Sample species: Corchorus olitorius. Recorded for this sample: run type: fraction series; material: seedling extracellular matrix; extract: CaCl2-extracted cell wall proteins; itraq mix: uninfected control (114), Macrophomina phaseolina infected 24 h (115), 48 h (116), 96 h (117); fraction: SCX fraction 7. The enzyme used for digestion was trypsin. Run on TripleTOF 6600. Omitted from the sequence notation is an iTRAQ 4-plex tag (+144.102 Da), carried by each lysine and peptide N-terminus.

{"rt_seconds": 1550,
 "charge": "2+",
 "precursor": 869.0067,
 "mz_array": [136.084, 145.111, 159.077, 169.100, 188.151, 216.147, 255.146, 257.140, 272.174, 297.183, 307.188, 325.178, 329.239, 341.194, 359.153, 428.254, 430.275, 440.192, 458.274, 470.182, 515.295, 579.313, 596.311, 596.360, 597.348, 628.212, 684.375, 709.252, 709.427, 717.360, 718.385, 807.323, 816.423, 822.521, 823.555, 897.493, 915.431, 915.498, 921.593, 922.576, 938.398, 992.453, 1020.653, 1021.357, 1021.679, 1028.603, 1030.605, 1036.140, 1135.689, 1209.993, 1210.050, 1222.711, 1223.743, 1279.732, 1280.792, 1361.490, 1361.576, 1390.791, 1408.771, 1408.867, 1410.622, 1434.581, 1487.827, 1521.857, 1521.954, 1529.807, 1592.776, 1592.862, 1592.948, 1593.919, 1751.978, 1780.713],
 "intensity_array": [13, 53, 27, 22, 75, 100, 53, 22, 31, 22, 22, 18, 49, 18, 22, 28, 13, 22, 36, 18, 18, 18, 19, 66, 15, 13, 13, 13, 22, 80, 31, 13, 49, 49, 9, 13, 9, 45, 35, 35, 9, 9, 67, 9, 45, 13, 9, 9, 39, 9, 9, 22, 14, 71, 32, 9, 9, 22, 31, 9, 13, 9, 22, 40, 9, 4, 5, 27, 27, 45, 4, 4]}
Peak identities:
272.174: y2 +PR
428.254: y4 +GV
596.360: y6 +PA
709.427: y7 +I
822.521: y8 +I
921.593: y9 +V
1020.653: y10 +V
1135.689: y11 +D
1222.711: y12 +S
1279.732: y13 +G
1408.771: y14 +E
1521.857: y15 +L
216.147: b1 +A
329.239: b2 +L
458.274: b3 +E
515.295: b4 +G
717.360: b6 +SD
816.423: b7 +V
915.498: b8 +V
1028.603: b9 +I
255.146: y2-NH3
579.313: y6-NH3
1390.791: y14-H2O
897.493: b8-H2O
188.151: a1
430.275: a3
169.100: internal-PA
359.153: internal-GSDV
145.111: tag ion
Candidate peptides: {"ALEGSDVVIIPAGVPR": "99%"}
Mods: only the fixed ones; Molecular formula: C75[13C]3H133N20[15N]O23; Monoisotopic mass: 1735.9954 Da; Mass error: +2.0 ppm; Bonds covered: 12 of 15; Protein match: malate dehydrogenase (COLO4_17607, A0A1R3JCA1); Observed mass: 1735.999 Da; Order not fixed by the main ion series: P11-A12, G13-V14, P15-R16